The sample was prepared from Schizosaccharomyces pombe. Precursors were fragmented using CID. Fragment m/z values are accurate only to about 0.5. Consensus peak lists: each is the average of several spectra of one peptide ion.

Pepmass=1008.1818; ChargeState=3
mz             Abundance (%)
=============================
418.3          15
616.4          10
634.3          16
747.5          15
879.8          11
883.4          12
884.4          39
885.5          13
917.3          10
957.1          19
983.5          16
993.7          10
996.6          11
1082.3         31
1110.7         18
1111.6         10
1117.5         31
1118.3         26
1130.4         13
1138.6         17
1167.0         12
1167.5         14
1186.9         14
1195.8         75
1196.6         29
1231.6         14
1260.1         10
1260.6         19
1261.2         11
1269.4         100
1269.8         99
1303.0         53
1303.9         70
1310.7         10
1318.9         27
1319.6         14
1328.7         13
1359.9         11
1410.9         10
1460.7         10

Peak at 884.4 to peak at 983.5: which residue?
The gap comes to 99.1. The residue that fits is valine (V), residue mass 99.1.

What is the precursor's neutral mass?
3021.524 Da, calculated as (m/z − 1.00728) × 3.

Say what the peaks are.
y4+ at 418.3; y6+ +TD at 634.3; y7+ +I at 747.5; y8+ +H at 884.4; y9+ +V at 983.5; y11+ +TF at 1231.6; y13+ +ND at 1460.7; y16++ +ASF at 883.4; y17++ +F at 957.1; y19++ +HI at 1082.3; y20++ +A at 1117.5; y21++ +V at 1167.5; y22++ +G at 1195.8; y23++ +F at 1269.4; y24++ +V at 1318.9; y24+++ at 879.8; y25+++ +L at 917.3; b11+ at 1110.7; b13+ +FA at 1328.7; b21++ at 1138.6; b24++ +ITD at 1303.0; b25++ +L at 1359.9; y23-H2O++ at 1260.1; b13-H2O+ at 1310.7; y11++ or y6-H2O+ at 616.4; y10+ or b21-NH3++ at 1130.4; y8+ isotope at 885.5; b11+ isotope at 1111.6

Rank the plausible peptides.
SGELVFGVAHIFASFNDTFVHITDLTGK [99%]

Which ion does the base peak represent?
What appears at m/z 1269.4 is y23++, namely the last 23 residues (FGVAHIFASFNDTFVHITDLTGK), charge 2+.

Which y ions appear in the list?
y4, y6, y7, y8, y9, y11, y13, y16, y17, y19, y20, y21, y22, y23, y24 and y25.

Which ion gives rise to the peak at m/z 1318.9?
That's y24++ at m/z 1318.9, in other words the last 24 residues (VFGVAHIFASFNDTFVHITDLTGK), charge 2+.